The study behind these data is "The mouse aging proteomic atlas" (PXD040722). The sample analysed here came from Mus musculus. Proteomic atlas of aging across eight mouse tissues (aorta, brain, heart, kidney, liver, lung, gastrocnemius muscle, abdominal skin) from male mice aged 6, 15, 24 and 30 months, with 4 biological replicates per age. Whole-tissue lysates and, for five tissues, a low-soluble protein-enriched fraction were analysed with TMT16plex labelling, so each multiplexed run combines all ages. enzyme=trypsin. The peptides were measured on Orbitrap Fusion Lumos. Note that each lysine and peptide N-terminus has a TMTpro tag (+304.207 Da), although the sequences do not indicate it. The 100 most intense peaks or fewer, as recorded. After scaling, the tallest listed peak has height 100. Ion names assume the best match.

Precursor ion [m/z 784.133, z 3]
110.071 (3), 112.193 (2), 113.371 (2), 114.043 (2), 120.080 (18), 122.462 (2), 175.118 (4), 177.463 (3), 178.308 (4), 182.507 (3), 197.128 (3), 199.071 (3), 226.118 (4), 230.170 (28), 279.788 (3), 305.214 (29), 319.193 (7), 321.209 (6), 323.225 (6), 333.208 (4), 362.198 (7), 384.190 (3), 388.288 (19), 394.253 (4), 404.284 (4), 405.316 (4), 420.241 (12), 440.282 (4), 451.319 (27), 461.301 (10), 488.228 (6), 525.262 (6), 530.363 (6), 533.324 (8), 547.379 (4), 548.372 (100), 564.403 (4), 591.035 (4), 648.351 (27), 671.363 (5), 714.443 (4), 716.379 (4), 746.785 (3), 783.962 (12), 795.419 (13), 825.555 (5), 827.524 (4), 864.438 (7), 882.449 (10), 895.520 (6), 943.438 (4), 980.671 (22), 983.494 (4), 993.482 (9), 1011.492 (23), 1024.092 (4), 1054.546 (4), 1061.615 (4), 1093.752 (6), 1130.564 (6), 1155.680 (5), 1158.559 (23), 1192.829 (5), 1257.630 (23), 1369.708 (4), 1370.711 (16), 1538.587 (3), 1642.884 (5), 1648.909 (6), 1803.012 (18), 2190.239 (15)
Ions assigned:
451.319,y(1)+ +K
548.372,y(2)+ +P
980.671,y(3)+ +K
1093.752,y(4)+ +I
547.379,y(4)++
1192.829,y(5)+ +V
420.241,b(1)+ +D
533.324,b(2)+ +L
648.351,b(3)+ +D
795.419,b(4)+ +F
882.449,b(5)+ +S
1011.492,b(6)+ +E
1158.559,b(7)+ +F
1257.630,b(8)+ +V
1370.711,b(9)+ +I
1803.012,b(10)+ +K
530.363,y(2)-H2O+
864.438,b(5)-H2O+
993.482,b(6)-H2O+
983.494,a(6)+
1130.564,a(7)+
120.080,immonium F
305.214,tag ion
Best hit: DLDFSEFVIKPK [0.99]
Backbone bonds with an ion: 11 of 11
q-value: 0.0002
Protein match: Ubiquitin carboxyl-terminal hydrolase 11 (Usp11, Q99K46)
Location: 810-821
Order not fixed by the main ion series: none